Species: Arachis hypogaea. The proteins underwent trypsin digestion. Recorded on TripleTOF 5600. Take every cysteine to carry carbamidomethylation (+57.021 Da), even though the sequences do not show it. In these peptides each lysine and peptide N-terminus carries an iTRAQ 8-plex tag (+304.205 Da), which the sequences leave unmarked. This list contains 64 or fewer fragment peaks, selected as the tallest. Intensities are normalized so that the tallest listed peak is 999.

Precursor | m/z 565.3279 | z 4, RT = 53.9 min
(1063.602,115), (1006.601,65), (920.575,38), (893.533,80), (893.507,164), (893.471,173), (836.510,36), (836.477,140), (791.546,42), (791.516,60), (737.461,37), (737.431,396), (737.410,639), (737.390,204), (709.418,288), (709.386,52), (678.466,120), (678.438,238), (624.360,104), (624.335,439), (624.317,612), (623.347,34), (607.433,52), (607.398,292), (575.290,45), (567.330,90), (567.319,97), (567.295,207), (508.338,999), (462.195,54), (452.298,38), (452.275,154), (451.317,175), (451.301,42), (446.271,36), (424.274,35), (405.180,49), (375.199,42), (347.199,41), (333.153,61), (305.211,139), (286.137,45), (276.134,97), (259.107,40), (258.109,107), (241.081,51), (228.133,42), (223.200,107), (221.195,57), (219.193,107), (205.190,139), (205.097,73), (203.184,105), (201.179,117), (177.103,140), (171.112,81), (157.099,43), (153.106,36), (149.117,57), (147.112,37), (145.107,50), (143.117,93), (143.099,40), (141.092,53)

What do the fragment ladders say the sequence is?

Neutral mass 2257.282 Da (precursor m/z 565.3279, 4+).

Stepping through the y ions from the C-terminus, beginning from water plus a proton (19.018):
y1 451.317: +432.299 = K(+304.21)
y2 508.338: +57.021 = G
y3 607.398: +99.060 = V
y4 678.438: +71.040 = A
y5 791.516: +113.078 = L/I
y6 920.575: +129.059 = E
Between the last y ion and the whole peptide (MH+): 1337.71 = residues left unassigned

From the N-terminus, the b series, with one proton (1.007) as its origin:
b1 452.275: +451.268 = F with the terminal +304.21
b2 567.319: +115.044 = D
b3 624.335: +57.016 = G
b4 737.410: +113.075 = L/I
b5 836.477: +99.067 = V
b6 893.507: +57.030 = G
b7 1006.601: +113.094 = L/I

Given the precursor mass, the b ion at 1006.601 and the y ion at 920.575 break bonds that are 332.12 apart: residues left unassigned

Putting the steps together: FDGLVGL{332.12}ELAVGK. This is not a full sequence. L is written for L/I.

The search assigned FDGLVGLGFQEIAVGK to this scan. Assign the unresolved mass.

- GFQ: calculated 332.148, observed 332.12
Total: 2257.293 Da calculated, 2257.282 Da from the precursor.

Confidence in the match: very high, 99%
Ion assignments: 143.117 [internal GL-28], 171.112 [internal GL], 177.103 [internal GF-28], 205.097 [internal GF], 228.133 [internal GLG], 258.109 [internal QE], 276.134 [internal FQ], 286.137 [internal DGL], 305.211 [tag ion], 333.153 [internal GFQ], 375.199 [internal GLGF], 451.317 [y1], 452.275 [b1], 462.195 [internal GFQE], 508.338 [y2], 567.319 [b2], 607.398 [y3], 624.335 [b3], 678.438 [y4], 709.418 [a4], 737.410 [b4], 791.516 [y5], 836.477 [b5], 893.507 [b6], 920.575 [y6], 1006.601 [b7], 1063.602 [b8]